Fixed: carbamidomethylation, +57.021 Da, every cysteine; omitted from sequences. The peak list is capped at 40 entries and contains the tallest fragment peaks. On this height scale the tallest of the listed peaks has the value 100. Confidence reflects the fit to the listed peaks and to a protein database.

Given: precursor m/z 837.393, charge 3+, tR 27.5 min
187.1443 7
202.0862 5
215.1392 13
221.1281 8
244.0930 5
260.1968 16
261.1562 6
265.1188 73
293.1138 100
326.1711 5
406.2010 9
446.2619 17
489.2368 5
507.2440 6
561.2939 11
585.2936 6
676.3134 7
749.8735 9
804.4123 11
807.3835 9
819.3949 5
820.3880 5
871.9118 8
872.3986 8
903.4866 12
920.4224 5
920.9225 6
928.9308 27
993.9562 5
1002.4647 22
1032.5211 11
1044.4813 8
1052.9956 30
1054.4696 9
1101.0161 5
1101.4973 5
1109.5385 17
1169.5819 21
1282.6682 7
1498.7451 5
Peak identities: b2 (293.1138) | a2 (265.1188) | y18++ (1052.9956) | y16++ (928.9308) | y17++ (1002.4647) | y10 (1169.5819) | y4 (446.2619) | y19++ (1109.5385) | y2 (260.1968) | internal LT (215.1392) | y8 (903.4866) | y9 (1032.5211) | y7 (804.4123) | y5 (561.2939) | y13++ (749.8735) | b3 (406.2010) | y14++ (807.3835) | y15++ (871.9118) | y18-NH3++ (1044.4813) | y11 (1282.6682) | y6 (676.3134) | internal LT-CO (187.1443) | y10++ (585.2936) | y16-NH3++ isotope (920.9225) | b4 (507.2440) | y19-NH3++ (1101.0161) | b4-H2O (489.2368) | y17-NH3++ (993.9562) | internal NE (244.0930) | y13 (1498.7451) | y16-NH3++ (920.4224)
Likeliest peptide: YELTFNEDSEIHEVKDDGEIK
Confidence: secure
Molecular formula: C109H164N26O42; Share of listed intensity explained: 90%; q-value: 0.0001; Measured neutral mass: 2509.157 Da

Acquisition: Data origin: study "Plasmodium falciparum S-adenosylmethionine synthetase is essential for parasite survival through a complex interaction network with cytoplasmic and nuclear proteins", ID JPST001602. Experimental condition: organism: Plasmodium falciparum; strain: NF54; extract: streptavidin pull-down of biotinylated proteins; method: nanoLC-MS/MS Orbitrap Exploris 480 DDA positive mode. Digestion was done with trypsin. The technique used to fragment the peptides was HCD.